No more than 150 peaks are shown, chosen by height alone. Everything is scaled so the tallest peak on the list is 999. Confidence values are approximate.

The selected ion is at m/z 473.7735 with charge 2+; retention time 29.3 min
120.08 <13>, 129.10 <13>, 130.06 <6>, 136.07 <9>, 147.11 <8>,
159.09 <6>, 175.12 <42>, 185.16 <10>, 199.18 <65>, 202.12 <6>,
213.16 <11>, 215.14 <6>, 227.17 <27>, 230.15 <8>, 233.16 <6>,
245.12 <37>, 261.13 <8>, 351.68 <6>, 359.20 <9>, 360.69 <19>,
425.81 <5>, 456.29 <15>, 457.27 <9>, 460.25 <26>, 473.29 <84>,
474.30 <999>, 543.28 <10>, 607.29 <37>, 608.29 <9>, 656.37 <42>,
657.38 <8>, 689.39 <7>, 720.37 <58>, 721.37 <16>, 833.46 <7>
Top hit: LIIM[Oxidation]TPSR
Est. probability: 0.99
Chemical formula: C41H75N11O12S
Monoisotopic mass: 945.5317 Da
Precursor mass error: +0.7 ppm
Matched intensity: 26%
Bonds covered: 6 of 7
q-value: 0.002
Species: Caenorhabditis elegans
Neutral mass: 945.532 Da
What each peak is: 175.12 -> y1, 359.20 -> y3, 460.25 -> y4, 607.29 -> y5, 720.37 -> y6, 360.69 -> y6^2, 833.46 -> y7, 227.17 -> b2, 245.12 -> y2-NH3, 543.28 -> y5-CH4SO, 656.37 -> y6-CH4SO, 351.68 -> y6-H2O^2, 199.18 -> a2, 261.13 -> int IM[Oxidation], 608.29 -> y5 13C, 657.38 -> y6-CH4SO 13C, 721.37 -> y6 13C

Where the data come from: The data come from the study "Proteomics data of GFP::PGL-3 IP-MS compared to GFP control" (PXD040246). Taxon: Caenorhabditis elegans. Sample conditions: material: embryos; treatment: heat stress (26 °C); extract: GFP-Trap immunoprecipitation. Digestion enzyme: trypsin. Instrument used: Orbitrap Exploris 480. Fragmentation used: HCD.